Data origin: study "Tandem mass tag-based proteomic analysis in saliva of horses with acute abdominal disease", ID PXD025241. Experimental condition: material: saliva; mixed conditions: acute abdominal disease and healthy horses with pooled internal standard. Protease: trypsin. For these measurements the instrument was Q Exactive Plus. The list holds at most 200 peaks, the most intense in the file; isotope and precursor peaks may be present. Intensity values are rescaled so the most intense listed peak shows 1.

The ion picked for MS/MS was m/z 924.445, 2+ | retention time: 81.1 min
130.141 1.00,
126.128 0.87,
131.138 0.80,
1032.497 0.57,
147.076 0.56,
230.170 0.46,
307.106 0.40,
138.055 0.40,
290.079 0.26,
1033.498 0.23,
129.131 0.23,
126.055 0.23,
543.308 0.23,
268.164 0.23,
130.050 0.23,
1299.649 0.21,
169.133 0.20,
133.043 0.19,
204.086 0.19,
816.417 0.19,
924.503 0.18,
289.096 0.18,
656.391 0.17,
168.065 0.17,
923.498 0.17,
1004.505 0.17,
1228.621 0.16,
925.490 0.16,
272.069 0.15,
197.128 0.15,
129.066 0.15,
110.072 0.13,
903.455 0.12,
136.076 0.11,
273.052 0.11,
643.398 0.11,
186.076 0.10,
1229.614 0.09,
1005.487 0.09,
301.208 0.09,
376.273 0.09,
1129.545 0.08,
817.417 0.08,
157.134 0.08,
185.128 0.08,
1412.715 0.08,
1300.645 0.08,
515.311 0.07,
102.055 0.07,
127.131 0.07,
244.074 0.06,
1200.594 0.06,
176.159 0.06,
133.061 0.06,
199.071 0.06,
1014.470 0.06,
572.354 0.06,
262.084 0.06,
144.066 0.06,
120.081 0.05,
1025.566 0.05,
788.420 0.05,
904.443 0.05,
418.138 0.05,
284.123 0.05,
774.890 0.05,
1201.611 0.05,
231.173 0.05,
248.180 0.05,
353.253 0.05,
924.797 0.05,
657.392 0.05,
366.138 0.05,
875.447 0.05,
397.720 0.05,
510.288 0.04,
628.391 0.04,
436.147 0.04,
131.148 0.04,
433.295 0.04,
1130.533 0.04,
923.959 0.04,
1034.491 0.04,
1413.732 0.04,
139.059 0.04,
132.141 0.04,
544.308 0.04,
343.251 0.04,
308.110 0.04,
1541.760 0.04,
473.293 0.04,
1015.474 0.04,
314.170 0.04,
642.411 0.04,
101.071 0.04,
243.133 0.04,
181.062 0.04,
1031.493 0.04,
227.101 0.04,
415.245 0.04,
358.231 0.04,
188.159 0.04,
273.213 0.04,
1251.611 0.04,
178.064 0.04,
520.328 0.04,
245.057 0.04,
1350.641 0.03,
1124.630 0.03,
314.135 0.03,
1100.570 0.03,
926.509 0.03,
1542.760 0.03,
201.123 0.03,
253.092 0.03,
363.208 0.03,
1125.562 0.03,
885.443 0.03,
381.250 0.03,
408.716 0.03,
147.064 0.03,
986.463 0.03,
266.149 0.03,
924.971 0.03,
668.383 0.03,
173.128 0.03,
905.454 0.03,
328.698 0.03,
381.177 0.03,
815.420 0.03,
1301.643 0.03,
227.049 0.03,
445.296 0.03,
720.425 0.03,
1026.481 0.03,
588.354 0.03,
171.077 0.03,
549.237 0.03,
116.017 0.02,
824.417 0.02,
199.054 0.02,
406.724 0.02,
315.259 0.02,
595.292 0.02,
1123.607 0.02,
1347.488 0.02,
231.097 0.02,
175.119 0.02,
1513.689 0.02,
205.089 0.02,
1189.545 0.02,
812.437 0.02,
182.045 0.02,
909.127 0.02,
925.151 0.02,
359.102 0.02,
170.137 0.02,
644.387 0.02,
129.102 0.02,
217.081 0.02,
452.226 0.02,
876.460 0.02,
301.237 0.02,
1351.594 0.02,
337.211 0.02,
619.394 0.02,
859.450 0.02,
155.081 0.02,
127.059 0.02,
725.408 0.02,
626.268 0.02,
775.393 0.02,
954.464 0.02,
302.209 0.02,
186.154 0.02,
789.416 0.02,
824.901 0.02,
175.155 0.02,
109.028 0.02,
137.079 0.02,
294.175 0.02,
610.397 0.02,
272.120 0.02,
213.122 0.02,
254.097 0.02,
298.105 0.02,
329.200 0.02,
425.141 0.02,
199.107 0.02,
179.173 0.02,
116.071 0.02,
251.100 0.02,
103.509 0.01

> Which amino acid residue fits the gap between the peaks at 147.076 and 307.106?
Difference 160.030, in line with cysteine (C) with carbamidomethylation (residue mass 160.031).

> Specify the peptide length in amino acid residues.
Number of residues: 15.

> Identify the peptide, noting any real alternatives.
(tmt)-AGGQLC(cam)SEPVAIEC(cam)Q 0.99

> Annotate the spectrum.
130.141 tag reporter
126.128 tag reporter
131.138 tag reporter
1032.497 b8
147.076 y1
230.170 cleaved tag
307.106 y2
290.079 y2-NH3
1033.498 b8 iso1
129.131 tag reporter
543.308 b4
268.164 PVA internal
1299.649 b11
133.043 imm C(cam)
816.417 b6
289.096 y2-H2O
656.391 b5
1004.505 a8
1228.621 b10
129.066 y1-H2O
903.455 b7
1229.614 b10 iso1
301.208 b1
1129.545 b9
817.417 b6 iso1
1412.715 b12
1300.645 b11 iso1
515.311 a4
102.055 imm E
127.131 tag reporter
1014.470 b8-H2O
418.138 y3-H2O
231.173 cleaved tag iso1
657.392 b5 iso1
510.288 PVAIE internal
436.147 y3
131.148 tag reporter
132.141 tag reporter iso1
544.308 b4 iso1
308.110 y2 iso1
1541.760 b13
1015.474 b8-H2O iso1
314.170 AIE internal
101.071 imm Q
415.245 b3
358.231 b2
273.213 a1
314.135 SEP internal
1542.760 b13 iso1
885.443 b7-H2O
381.250 PVAI internal
1301.643 b11 iso2
549.237 y4
302.209 b1 iso1

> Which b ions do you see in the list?
b1, b2, b3, b4, b5, b6, b7, b8, b9, b10, b11, b12 and b13.